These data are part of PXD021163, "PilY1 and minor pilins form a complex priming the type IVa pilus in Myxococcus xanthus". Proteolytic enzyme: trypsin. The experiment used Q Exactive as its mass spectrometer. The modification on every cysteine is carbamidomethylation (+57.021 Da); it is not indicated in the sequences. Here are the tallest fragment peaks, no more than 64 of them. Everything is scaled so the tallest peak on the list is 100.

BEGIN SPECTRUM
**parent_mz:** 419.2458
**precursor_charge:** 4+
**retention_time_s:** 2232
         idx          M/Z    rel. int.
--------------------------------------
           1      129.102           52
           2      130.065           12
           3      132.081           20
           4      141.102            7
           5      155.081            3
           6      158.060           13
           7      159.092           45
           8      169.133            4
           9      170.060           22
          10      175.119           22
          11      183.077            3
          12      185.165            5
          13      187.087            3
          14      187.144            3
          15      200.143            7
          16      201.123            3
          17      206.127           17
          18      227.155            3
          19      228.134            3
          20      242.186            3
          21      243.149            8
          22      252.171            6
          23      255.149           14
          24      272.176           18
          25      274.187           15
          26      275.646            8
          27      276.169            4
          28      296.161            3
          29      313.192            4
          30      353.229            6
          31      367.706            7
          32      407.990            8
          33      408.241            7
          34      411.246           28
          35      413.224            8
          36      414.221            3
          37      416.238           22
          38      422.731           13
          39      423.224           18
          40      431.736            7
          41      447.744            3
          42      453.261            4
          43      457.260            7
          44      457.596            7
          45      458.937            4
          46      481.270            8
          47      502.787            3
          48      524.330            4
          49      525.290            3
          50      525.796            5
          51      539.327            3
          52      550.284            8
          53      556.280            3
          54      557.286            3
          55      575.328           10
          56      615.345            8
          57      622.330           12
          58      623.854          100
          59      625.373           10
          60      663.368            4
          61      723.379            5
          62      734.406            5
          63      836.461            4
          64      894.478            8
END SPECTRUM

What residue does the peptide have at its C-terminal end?
R = arginine.

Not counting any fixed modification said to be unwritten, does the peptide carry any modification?
No.

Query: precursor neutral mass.
1672.954 Da. Working: subtract the proton mass 1.00728 from the m/z, then multiply by 4.

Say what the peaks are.
y1+ +R: 175.119
y2+ +V: 274.187
y3+ +H: 411.246
y3++: 206.127
y4+ +L: 524.330
y5+ +T: 625.373
y5++: 313.192
y8+ +PGD: 894.478
y8++: 447.744
y9++ +R: 525.796
y10++ +V: 575.328
y11++ +P: 623.854
y11+++: 416.238
y12+++ +K: 458.937
y6-NH3+: 723.379
y11-NH3++: 615.345
a2+: 272.176
internal PG: 155.081
internal LK: 242.186
internal PVR: 353.229
internal PVRPGD: 622.330
immonium W: 159.092

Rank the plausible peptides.
WLKPVRPGDTLHVR
Assignment confidence: almost certain
Alternatives: none in contention

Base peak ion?
Peak at m/z 623.854, assigned y11++: the last 11 residues (PVRPGDTLHVR), charge 2+.

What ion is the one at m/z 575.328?
For m/z 575.328, the assignment is y10++: the last 10 residues (VRPGDTLHVR), charge 2+.